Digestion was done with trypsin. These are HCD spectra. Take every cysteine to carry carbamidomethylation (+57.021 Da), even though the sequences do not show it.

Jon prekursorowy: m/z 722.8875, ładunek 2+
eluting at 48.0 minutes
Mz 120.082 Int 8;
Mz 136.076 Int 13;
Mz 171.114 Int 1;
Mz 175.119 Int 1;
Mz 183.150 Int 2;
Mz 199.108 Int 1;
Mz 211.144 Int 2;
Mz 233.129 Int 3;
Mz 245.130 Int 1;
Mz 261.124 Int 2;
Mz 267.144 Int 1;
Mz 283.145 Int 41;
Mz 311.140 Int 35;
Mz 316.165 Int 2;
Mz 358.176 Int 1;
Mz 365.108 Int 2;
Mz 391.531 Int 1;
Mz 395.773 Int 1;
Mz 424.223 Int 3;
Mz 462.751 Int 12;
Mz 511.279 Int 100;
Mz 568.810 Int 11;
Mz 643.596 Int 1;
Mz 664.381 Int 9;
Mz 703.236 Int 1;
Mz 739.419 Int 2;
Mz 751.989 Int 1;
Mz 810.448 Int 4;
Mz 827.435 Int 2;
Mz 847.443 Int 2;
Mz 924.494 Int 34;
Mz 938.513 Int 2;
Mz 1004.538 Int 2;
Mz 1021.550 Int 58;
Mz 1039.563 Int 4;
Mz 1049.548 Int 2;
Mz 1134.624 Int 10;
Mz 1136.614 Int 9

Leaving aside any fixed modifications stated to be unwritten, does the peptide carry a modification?
No, none.

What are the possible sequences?
YFLPPYTFQIR (almost certain, 99%)

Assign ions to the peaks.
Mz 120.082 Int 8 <imm(F)>;
Mz 136.076 Int 13 <imm(Y)>;
Mz 171.114 Int 1 <unknown>;
Mz 175.119 Int 1 <y1>;
Mz 183.150 Int 2 <internal-LP-CO>;
Mz 199.108 Int 1 <unknown>;
Mz 211.144 Int 2 <internal-LP>;
Mz 233.129 Int 3 <internal-PY-CO>;
Mz 245.130 Int 1 <unknown>;
Mz 261.124 Int 2 <internal-PY>;
Mz 267.144 Int 1 <unknown>;
Mz 283.145 Int 41 <a2>;
Mz 311.140 Int 35 <b2>;
Mz 316.165 Int 2 <unknown>;
Mz 358.176 Int 1 <internal-PPY>;
Mz 365.108 Int 2 <unknown>;
Mz 391.531 Int 1 <unknown>;
Mz 395.773 Int 1 <unknown>;
Mz 424.223 Int 3 <b3>;
Mz 462.751 Int 12 <y7 2+>;
Mz 511.279 Int 100 <y8 2+>;
Mz 568.810 Int 11 <unknown>;
Mz 643.596 Int 1 <unknown>;
Mz 664.381 Int 9 <y5>;
Mz 703.236 Int 1 <unknown>;
Mz 739.419 Int 2 <unknown>;
Mz 751.989 Int 1 <unknown>;
Mz 810.448 Int 4 <unknown>;
Mz 827.435 Int 2 <y6>;
Mz 847.443 Int 2 <unknown>;
Mz 924.494 Int 34 <y7>;
Mz 938.513 Int 2 <unknown>;
Mz 1004.538 Int 2 <unknown>;
Mz 1021.550 Int 58 <y8>;
Mz 1039.563 Int 4 <unknown>;
Mz 1049.548 Int 2 <unknown>;
Mz 1134.624 Int 10 <y9>;
Mz 1136.614 Int 9 <unknown>

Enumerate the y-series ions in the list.
y1, y5, y6, y7, y8 and y9.

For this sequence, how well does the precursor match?
From the calculated m/z, 722.8848, an error of +3.7 ppm follows.

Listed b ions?
b2 and b3.

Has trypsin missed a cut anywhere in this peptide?
No.